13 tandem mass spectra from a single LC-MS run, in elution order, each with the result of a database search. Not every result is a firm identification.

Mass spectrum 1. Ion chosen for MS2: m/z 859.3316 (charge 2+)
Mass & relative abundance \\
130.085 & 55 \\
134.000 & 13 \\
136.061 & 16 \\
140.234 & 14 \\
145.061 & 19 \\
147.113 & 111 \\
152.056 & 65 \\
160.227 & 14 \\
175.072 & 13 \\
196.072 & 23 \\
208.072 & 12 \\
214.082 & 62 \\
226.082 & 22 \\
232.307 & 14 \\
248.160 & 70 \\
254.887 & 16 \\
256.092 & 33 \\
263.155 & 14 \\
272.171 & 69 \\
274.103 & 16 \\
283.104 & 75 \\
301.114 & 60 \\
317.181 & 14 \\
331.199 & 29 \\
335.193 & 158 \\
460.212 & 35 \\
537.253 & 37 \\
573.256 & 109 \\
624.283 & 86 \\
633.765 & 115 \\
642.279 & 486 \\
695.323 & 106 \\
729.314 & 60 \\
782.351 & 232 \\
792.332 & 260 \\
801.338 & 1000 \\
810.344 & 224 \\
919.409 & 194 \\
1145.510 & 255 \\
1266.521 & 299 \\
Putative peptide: GSSSSS[Phospho]PEHSASSDSTK
Estimated confidence: 0.40
Not ruled out: GSS[Phospho]SSSPEHSASSDSTK - 0.30; GSSS[Phospho]SSPEHSASSDSTK - 0.20; GSSSS[Phospho]SPEHSASSDSTK - 0.05
Peak assignments (best match): 130.085 (y1-17), 145.061 (b2), 147.113 (y1), 175.072 (int(SS)), 214.082 (b3-18), 248.160 (y2), 301.114 (b4-18), 317.181 (y3-18), 335.193 (y3), 460.212 (y9(2+)), 537.253 (y5), 573.256 (y11(2+)), 624.283 (y6), 695.323 (y7), 782.351 (y8), 810.344 (precursor-98(2+)), 919.409 (y9), 1145.510 (y11)

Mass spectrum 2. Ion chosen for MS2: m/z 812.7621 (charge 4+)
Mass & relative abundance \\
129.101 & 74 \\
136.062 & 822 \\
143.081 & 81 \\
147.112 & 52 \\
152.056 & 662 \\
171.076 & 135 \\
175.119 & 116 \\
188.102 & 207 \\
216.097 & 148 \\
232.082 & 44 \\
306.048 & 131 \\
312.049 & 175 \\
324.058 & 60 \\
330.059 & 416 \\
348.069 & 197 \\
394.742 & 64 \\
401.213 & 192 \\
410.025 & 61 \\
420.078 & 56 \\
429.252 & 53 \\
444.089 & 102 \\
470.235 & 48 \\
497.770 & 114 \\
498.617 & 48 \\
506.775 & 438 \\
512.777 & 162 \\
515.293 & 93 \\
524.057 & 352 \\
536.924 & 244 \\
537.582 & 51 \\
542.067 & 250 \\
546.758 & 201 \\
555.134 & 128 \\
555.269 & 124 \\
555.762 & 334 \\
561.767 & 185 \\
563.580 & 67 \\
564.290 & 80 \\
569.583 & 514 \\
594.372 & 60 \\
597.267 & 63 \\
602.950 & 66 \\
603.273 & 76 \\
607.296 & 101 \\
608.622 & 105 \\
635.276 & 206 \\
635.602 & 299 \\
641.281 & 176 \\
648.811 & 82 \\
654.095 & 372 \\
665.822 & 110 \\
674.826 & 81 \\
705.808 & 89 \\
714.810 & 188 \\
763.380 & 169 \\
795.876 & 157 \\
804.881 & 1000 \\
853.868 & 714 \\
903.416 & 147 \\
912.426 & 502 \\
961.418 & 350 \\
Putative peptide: not identified

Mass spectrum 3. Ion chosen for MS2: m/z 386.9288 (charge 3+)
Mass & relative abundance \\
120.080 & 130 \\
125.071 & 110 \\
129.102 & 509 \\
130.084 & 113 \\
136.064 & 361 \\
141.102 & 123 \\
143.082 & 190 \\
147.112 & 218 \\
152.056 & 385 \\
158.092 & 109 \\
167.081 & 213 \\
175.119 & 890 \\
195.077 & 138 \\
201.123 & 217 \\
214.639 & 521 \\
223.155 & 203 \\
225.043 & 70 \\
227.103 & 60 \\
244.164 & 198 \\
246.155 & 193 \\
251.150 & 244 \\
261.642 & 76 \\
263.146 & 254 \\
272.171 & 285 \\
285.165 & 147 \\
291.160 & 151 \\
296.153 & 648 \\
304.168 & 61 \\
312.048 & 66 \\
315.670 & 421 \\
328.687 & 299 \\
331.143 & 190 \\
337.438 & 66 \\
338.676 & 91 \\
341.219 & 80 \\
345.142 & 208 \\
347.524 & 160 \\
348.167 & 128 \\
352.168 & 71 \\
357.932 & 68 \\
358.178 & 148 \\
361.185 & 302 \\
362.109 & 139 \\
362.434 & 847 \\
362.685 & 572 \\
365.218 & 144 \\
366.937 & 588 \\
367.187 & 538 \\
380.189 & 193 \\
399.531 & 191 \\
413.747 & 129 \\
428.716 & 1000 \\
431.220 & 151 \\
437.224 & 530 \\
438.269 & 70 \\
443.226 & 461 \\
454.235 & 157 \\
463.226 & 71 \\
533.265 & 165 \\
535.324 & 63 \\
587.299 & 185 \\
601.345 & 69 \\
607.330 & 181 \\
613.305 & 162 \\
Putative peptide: no reliable match

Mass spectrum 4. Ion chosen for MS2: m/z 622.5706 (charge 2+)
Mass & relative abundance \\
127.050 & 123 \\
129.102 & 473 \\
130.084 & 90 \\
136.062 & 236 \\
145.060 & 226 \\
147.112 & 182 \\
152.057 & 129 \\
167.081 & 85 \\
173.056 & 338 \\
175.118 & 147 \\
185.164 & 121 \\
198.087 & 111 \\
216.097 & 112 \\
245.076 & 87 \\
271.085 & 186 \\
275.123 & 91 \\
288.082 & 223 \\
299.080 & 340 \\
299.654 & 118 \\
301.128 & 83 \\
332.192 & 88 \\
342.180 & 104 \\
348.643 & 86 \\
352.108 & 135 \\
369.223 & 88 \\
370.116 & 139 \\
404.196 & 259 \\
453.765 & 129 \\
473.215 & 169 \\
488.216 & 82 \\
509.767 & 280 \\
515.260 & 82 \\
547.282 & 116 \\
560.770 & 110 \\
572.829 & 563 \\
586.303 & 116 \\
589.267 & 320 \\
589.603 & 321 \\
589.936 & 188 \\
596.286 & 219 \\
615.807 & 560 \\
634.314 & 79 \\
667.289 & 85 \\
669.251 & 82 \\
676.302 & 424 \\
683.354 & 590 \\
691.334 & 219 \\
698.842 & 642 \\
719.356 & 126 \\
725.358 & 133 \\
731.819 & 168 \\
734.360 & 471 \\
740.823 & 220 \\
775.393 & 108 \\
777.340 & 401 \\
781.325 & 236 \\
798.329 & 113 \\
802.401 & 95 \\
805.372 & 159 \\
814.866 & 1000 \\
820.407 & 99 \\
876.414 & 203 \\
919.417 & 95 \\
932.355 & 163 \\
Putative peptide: unassigned

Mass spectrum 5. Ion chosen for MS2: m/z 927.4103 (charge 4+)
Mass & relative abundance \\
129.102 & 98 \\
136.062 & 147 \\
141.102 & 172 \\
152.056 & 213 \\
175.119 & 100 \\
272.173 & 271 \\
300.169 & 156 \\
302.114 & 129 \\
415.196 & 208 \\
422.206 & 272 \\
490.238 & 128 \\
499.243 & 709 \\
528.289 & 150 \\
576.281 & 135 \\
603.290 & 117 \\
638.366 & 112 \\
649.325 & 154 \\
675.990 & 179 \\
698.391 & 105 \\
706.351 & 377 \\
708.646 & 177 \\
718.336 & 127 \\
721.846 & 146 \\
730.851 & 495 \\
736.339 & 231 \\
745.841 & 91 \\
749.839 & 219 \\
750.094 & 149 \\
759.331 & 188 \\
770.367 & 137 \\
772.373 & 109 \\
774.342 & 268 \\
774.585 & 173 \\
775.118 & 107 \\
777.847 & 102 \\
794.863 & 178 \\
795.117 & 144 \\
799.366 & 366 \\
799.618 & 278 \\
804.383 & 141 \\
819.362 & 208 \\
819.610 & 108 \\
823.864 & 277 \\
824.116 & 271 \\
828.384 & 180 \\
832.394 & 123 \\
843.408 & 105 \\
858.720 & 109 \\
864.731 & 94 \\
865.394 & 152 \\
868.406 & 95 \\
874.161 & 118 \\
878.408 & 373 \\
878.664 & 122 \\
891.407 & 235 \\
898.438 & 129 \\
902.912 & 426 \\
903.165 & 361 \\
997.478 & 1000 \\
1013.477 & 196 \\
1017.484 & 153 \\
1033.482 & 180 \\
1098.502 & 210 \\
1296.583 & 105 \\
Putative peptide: IWDPT[Phospho]PSHTPAGAATPGRGDTPGHAT[Phospho]PGHGGATSSAR
Estimated confidence: 0.25
Not ruled out: IWDPTPSHT[Phospho]PAGAATPGRGDTPGHAT[Phospho]PGHGGATSSAR - 0.15; IWDPTPS[Phospho]HTPAGAATPGRGDTPGHAT[Phospho]PGHGGATSSAR - 0.15; IWDPT[Phospho]PSHTPAGAATPGRGDT[Phospho]PGHATPGHGGATSSAR - 0.10; none of these - 0.35
Peak assignments (best match): 175.119 (y1), 272.173 (a2), 300.169 (b2), 302.114 (int(WD)), 415.196 (b3), 422.206 (y9(2+)), 490.238 (y11-18(2+)), 499.243 (y11(2+)), 576.281 (y13-98(2+)), 649.325 (y7), 706.351 (y8), 708.646 (y22(3+)), 721.846 (y16-98(2+)), 772.373 (y17-98(2+)), 774.342 (b23(3+)), 823.864 (y34(4+)), 824.116 (y34(4+) iso1), 843.408 (y9), 864.731 (y28(3+)), 898.438 (b18-98(2+)), 902.912 (precursor-98(4+)), 903.165 (precursor-98(4+) iso1), 997.478 (y11), 1013.477 (y22-98(2+)), 1017.484 (b9-98), 1296.583 (y28(2+))

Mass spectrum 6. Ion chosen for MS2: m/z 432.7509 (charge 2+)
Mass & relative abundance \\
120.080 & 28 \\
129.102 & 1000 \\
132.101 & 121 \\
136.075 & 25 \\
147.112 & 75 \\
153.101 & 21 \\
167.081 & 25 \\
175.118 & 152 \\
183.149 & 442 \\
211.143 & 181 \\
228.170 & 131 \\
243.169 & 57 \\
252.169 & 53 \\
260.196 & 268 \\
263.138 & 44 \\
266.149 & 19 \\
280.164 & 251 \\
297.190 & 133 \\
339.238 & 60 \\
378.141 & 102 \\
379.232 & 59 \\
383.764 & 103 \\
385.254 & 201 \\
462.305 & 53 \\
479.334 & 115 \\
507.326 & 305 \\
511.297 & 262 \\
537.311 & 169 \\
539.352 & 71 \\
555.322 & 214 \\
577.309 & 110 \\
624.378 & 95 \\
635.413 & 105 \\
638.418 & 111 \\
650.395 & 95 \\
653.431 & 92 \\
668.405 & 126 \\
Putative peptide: no peptide assigned

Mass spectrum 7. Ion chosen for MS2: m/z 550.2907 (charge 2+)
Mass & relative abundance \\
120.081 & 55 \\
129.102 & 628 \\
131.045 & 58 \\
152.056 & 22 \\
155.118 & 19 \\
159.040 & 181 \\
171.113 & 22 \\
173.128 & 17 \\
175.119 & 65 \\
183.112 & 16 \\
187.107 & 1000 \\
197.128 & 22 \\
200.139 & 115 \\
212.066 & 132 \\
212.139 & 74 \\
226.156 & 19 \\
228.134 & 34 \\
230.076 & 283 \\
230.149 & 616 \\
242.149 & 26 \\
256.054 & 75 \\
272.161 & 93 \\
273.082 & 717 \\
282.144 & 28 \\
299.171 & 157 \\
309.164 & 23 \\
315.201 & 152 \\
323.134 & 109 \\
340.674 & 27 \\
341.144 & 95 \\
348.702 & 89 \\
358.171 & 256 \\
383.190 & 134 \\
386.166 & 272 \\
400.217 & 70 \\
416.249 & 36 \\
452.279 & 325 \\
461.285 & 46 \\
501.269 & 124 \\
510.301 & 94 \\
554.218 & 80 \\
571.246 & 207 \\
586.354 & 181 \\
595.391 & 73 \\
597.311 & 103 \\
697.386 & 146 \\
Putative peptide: no confident match

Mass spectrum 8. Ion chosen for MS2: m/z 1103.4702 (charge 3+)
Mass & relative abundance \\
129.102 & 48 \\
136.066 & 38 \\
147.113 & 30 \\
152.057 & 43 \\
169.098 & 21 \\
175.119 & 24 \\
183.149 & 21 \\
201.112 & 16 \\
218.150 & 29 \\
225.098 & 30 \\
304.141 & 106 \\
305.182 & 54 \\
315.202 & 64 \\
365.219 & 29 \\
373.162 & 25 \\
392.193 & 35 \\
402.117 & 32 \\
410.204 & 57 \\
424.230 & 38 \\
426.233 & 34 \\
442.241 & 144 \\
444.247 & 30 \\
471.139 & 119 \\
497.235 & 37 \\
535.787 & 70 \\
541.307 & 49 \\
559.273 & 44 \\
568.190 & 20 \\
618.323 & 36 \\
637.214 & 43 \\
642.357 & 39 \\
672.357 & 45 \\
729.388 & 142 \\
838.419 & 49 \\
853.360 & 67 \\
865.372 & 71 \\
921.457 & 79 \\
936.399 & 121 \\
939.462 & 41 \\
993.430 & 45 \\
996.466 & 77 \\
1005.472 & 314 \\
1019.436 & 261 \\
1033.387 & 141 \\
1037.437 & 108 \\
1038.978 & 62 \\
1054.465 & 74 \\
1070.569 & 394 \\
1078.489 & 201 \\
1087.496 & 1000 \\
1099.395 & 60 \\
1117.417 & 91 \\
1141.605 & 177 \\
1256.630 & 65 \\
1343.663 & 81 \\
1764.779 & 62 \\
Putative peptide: S[Phospho]PHS[Phospho]PSPIATPPSQSSSC[Carbamidomethyl]SDAPMLSTVHSAK
Estimated confidence: 0.90
Not ruled out: S[Phospho]PHSPS[Phospho]PIATPPSQSSSC[Carbamidomethyl]SDAPMLSTVHSAK - 0.10
Modified residues: phosphorylation on S1, phosphorylation on S4 and carbamidomethylation on C18 | Calculated mass: 3307.3928 Da
Peak assignments (best match): 129.102 (y1-18), 147.113 (y1), 169.098 (int(AP)), 218.150 (y2), 225.098 (int(HS)), 304.141 (b3-98), 305.182 (y3), 402.117 (b3), 410.204 (int(PPSQ)), 424.230 (y4-18), 442.241 (y4), 471.139 (b4-98), 497.235 (int(PPSQS)), 535.787 (y10(2+)), 541.307 (y5), 568.190 (b5-98), 642.357 (y6), 729.388 (y7), 936.399 (b9-98), 1037.437 (b10-98), 1038.978 (y20(2+)), 1070.569 (y10), 1078.489 (y21-18(2+)), 1087.496 (y21(2+)), 1117.417 (b10-18), 1141.605 (y11), 1256.630 (y12), 1343.663 (y13), 1764.779 (y17)

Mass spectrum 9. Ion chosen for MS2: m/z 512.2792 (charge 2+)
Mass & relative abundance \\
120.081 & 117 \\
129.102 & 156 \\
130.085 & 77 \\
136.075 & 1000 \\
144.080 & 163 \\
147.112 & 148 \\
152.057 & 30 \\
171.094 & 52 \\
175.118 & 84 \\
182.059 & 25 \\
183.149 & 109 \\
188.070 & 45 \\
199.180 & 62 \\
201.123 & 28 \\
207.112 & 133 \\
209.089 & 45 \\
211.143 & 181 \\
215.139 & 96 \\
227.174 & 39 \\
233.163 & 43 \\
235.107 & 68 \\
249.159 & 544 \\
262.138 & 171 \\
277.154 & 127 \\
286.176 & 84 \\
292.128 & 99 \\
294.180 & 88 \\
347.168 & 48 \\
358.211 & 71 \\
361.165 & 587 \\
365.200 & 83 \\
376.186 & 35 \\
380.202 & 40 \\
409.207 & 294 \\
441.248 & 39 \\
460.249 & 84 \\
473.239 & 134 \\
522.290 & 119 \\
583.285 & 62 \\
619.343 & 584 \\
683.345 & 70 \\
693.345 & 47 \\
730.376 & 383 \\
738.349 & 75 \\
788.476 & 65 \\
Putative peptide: no confident match

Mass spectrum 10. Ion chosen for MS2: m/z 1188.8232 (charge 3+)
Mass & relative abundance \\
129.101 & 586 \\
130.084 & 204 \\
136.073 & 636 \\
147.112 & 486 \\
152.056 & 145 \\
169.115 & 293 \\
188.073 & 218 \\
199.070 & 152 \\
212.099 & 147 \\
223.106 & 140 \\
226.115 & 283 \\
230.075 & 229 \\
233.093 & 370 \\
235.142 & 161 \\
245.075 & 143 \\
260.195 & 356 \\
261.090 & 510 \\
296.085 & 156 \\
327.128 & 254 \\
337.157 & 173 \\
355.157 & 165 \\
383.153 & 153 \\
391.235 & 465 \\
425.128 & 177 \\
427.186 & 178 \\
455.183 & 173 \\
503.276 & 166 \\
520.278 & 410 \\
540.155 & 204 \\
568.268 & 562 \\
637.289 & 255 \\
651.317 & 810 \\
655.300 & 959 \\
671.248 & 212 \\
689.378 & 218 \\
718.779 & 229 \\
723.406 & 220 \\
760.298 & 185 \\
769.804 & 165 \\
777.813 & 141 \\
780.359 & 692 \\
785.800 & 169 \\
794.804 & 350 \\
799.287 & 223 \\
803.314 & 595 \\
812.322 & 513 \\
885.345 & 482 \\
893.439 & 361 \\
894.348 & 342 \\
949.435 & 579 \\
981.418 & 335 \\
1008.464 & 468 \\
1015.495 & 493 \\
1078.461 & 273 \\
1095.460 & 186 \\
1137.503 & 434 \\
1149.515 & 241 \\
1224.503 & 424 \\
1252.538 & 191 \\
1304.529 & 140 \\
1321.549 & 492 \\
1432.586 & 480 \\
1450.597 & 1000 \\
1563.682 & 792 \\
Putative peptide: STEHLSPNDNENDTSYVIES[Phospho]DEDLEMEMLK
Estimated confidence: 0.98
Not ruled out: none
Modified residues: phosphorylation on S20 | Calculated mass: 3563.4481 Da
Peak assignments: 129.101 (y1-18), 130.084 (y1-17), 136.073 (imm. Y), 147.112 (y1), 212.099 (int(PN)), 230.075 (int(ND)), 233.093 (int(EM-28)), 245.075 (int(DE)), 260.195 (y2), 261.090 (int(EM)), 327.128 (int(PND)), 391.235 (y3), 455.183 (b4), 520.278 (y4), 568.268 (b5), 637.289 (b6-18), 651.317 (y5), 655.300 (b6), 718.779 (b13-17(2+)), 777.813 (b14(2+)), 780.359 (y6), 812.322 (b15-18(2+)), 893.439 (y7), 894.348 (b16-17(2+)), 981.418 (b9), 1008.464 (y8), 1095.460 (b10), 1137.503 (y9), 1224.503 (b11), 1252.538 (y10), 1321.549 (y11-98), 1450.597 (y12-98), 1563.682 (y13-98)

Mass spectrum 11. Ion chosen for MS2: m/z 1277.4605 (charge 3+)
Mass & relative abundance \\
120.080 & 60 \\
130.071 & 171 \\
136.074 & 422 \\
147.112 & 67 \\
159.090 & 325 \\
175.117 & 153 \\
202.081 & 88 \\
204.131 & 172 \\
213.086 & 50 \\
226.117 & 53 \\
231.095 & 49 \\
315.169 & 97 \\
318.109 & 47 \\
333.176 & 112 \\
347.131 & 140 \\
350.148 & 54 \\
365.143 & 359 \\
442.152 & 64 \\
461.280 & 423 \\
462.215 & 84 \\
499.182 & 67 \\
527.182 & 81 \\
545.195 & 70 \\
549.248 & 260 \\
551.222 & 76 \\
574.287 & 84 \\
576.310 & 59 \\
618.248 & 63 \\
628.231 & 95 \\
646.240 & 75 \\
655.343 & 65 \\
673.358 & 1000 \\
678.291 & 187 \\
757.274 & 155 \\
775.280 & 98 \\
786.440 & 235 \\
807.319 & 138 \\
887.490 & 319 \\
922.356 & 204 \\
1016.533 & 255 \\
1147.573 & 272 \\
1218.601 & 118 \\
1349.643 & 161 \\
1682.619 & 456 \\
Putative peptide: NSYWQC[Carbamidomethyl]S[Phospho]EC[Carbamidomethyl]DQAGSS[Phospho]DMEADMAMETLPDGTKR
Estimated confidence: 0.35
Not ruled out: NSYWQC[Carbamidomethyl]S[Phospho]EC[Carbamidomethyl]DQAGS[Phospho]SDMEADMAMETLPDGTKR - 0.30; NSYWQC[Carbamidomethyl]SEC[Carbamidomethyl]DQAGS[Phospho]S[Phospho]DMEADMAMETLPDGTKR - 0.25
Peak assignments (best match): 136.074 (imm. Y), 159.090 (imm. W), 175.117 (y1), 202.081 (b2), 213.086 (int(PD)), 231.095 (int(ET)), 318.109 (int(ADM)), 347.131 (b3-18), 350.148 (int(YW)), 365.143 (b3), 461.280 (y4), 551.222 (b4), 574.287 (y10(2+)), 576.310 (y5), 655.343 (y6-18), 673.358 (y6), 786.440 (y7), 887.490 (y8), 1016.533 (y9), 1147.573 (y10), 1218.601 (y11), 1349.643 (y12)

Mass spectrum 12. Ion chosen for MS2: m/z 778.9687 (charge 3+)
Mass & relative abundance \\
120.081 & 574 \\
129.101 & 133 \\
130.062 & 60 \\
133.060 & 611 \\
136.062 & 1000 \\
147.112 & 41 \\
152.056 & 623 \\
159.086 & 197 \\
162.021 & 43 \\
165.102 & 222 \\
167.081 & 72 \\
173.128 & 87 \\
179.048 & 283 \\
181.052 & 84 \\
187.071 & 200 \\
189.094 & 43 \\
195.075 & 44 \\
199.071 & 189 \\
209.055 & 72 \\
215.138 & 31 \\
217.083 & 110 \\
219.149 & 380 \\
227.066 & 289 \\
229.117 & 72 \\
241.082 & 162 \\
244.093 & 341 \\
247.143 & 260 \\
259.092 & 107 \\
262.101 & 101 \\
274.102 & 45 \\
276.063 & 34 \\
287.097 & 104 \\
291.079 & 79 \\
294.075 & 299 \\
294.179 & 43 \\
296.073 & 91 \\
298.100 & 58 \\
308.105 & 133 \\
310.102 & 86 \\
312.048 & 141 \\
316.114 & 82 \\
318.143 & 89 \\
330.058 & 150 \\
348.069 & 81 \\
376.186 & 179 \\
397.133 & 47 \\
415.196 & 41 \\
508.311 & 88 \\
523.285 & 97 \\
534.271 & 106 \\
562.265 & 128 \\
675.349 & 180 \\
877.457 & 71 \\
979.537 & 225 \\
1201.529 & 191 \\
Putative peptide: FVEWLQNAEEESES[Phospho]EGEEN
Estimated confidence: 0.50
Not ruled out: FVEWLQNAEEES[Phospho]ESEGEEN - 0.40
Peak assignments (best match): 120.081 (imm. F), 133.060 (y1), 219.149 (a2), 244.093 (y2-18), 247.143 (b2), 262.101 (y2), 298.100 (int(EGE-18)), 316.114 (int(EGE)), 376.186 (b3), 415.196 (int(VEW)), 534.271 (a4), 562.265 (b4), 675.349 (b5)

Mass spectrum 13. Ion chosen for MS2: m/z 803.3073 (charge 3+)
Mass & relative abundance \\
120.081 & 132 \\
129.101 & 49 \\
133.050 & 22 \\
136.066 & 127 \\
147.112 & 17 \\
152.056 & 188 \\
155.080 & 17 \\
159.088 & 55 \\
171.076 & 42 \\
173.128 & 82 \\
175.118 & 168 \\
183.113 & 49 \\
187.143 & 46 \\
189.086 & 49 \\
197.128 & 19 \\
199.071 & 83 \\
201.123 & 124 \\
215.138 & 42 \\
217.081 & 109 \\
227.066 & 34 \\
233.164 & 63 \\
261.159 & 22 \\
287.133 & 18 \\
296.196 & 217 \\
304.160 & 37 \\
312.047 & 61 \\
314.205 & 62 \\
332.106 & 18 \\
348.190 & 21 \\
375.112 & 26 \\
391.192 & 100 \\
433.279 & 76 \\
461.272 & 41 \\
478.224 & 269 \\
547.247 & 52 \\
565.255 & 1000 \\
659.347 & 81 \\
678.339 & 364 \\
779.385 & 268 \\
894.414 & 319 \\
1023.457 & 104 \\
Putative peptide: LSLFSDGDS[Phospho]S[Phospho]ESEDTLSSSER
Estimated confidence: 0.25
Not ruled out: LSLFSDGDSS[Phospho]ES[Phospho]EDTLSSSER - 0.20; LSLFSDGDS[Phospho]SES[Phospho]EDTLSSSER - 0.20; LSLFS[Phospho]DGDSS[Phospho]ESEDTLSSSER - 0.10; none of these - 0.25
Peak assignments (best match): 120.081 (imm. F), 173.128 (a2), 175.118 (y1), 183.113 (b2-18), 187.143 (int(TL-28)), 189.086 (int(ES-28)), 197.128 (int(TL-18)), 199.071 (int(ES-18)), 201.123 (b2), 215.138 (int(TL)), 217.081 (int(ES)), 233.164 (int(LF-28)), 261.159 (int(LF)), 287.133 (y2-17), 296.196 (b3-18), 304.160 (y2), 314.205 (b3), 332.106 (int(SED)), 348.190 (int(SLF)), 375.112 (int(SDGD)), 391.192 (y3), 433.279 (a4), 461.272 (b4), 478.224 (y4), 547.247 (y5-18), 565.255 (y5), 678.339 (y6), 779.385 (y7), 894.414 (y8), 1023.457 (y9)

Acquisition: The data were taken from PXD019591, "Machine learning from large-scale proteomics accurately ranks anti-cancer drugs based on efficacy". The sample was taken from Homo sapiens. Sample conditions: material: cancer cell line. The proteins had been digested by trypsin. Instrument used: Q Exactive Plus.